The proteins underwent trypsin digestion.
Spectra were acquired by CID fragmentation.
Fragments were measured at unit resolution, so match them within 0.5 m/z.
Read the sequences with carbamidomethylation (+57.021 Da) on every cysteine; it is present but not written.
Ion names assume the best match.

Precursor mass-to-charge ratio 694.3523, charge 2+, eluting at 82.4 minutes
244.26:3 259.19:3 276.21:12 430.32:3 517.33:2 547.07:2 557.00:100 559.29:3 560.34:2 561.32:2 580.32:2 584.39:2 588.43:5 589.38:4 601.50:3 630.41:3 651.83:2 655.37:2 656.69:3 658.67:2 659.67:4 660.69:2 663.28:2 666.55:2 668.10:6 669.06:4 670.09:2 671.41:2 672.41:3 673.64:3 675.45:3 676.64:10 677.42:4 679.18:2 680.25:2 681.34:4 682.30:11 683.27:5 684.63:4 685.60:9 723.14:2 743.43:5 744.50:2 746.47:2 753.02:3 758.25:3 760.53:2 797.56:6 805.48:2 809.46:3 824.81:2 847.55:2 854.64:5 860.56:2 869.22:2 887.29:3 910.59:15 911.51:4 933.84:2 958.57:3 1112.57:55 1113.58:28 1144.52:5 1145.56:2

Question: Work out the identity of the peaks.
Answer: y2 244.26, y3 430.32, y4 517.33, y7 887.29, y9 1112.57, y9 2+ 557.00, b2 276.21, b8 958.57, b9 1144.52, b2-NH3 259.19, prec-H2O 2+ 685.60, y9 13C 1113.58, b9 13C 1145.56

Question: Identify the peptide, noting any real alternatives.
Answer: {"FQPQEQISWPK": 0.99}

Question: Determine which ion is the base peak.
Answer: At m/z 557.00 the ion is y9 2+, which denotes the last 9 residues (PQEQISWPK), charge 2+.

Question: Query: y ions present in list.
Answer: y2, y3, y4, y7 and y9.

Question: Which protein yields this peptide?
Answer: Cupin-like domain-containing protein (CGI_10020336, K1R3C7), residues 62 to 72 (not unique: other genes encoding it, 3).

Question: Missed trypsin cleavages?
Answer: No missed cleavages.